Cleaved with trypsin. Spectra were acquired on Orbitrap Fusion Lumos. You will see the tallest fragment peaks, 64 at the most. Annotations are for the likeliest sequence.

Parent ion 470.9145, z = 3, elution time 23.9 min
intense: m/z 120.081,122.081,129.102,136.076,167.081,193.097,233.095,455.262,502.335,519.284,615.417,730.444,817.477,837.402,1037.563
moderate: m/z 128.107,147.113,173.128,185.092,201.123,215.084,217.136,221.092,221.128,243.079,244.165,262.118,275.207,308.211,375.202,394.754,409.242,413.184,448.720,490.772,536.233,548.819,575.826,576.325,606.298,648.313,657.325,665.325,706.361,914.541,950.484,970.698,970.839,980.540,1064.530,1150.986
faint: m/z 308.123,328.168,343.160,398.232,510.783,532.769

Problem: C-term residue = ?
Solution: Residue: lysine (K).

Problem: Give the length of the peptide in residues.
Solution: It has 13 residues.

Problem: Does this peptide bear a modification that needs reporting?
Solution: No, nothing to report.

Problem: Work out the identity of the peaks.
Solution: 129.102 y1-H2O+, 136.076 immonium Y, 147.113 y1+, 193.097 internal GY-CO, 221.092 internal GY, 233.095 a2+, 243.079 b2-H2O+, 275.207 y2+, 308.123 internal GYS, 308.211 y6++, 343.160 internal DLGG, 409.242 y8++, 413.184 b4-H2O+, 490.772 y9++, 502.335 y5+, 519.284 y10++, 575.826 y11++, 576.325 y11++ M+1, 615.417 y6+, 730.444 y7+, 817.477 y8+, 980.540 y9+, 1037.563 y10+

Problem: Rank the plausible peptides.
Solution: {"EMIGYSDLGGIKK": "99%"}